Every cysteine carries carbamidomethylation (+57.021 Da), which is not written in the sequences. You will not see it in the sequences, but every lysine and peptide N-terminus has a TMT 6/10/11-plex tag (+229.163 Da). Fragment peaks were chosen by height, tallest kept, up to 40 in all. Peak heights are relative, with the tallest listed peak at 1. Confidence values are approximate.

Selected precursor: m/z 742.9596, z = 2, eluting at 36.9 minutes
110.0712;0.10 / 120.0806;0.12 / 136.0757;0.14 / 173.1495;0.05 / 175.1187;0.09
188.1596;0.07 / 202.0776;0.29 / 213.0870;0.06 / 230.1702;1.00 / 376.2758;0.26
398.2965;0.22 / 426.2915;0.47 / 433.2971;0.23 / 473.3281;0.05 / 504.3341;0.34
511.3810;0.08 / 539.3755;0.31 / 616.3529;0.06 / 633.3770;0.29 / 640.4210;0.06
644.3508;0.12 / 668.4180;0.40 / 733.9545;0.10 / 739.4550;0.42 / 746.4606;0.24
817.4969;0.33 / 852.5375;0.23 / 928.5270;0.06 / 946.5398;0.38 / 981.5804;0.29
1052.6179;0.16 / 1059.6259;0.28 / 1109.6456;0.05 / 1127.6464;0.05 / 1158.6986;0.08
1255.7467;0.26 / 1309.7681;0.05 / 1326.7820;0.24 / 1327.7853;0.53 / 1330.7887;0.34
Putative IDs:
  PVIEAIEAGK, 99%
Mods: only the fixed ones | Formula: C62[13C]8H119N13[15N]2O19 | Calculated monoisotopic mass: 1483.9016 Da | Share of listed intensity explained: 71% | Bond coverage: 9 of 9 | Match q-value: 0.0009 | Residues the ladder does not order: none
Peak labels: 230.17 tag ion | 376.28 y1 | 398.30 a2 | 426.29 b2 | 433.30 y2 | 504.33 y3 | 511.38 a3 | 539.38 b3 | 616.35 y4-NH3 | 633.38 y4 | 640.42 a4 | 668.42 b4 | 733.95 precursor-H2O++ | 739.46 b5 | 746.46 y5 | 817.50 y6 | 852.54 b6 | 928.53 y7-H2O | 946.54 y7 | 981.58 b7 | 1052.62 b8 | 1059.63 y8 | 1109.65 b9 | 1158.70 y9

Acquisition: Origin (species): Chryseobacterium sp. P567. Conditions of this sample: strain: WX1; material: cells; time: 24 h; medium: doxycycline degradation medium. Peptides were produced with trypsin as the protease. Fragmentation: HCD; instrument: Orbitrap Exploris 480.